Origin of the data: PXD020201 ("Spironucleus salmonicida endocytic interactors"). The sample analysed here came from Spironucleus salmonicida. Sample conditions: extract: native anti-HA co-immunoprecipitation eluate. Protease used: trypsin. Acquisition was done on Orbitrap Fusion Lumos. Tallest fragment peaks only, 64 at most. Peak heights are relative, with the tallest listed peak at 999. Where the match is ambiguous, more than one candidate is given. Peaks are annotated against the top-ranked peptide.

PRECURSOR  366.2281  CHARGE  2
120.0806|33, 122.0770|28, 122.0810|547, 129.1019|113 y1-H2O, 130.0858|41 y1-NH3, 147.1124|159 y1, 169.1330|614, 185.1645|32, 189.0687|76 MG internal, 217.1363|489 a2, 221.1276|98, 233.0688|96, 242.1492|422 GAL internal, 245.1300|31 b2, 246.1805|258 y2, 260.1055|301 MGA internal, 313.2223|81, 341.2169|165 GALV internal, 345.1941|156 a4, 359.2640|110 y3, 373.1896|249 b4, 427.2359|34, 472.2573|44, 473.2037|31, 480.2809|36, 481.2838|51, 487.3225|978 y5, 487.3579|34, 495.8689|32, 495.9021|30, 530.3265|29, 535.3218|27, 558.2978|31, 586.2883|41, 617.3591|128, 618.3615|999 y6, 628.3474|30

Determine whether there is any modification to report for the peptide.
Modifications to report: none.

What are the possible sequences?
1. IMGALVK 0.99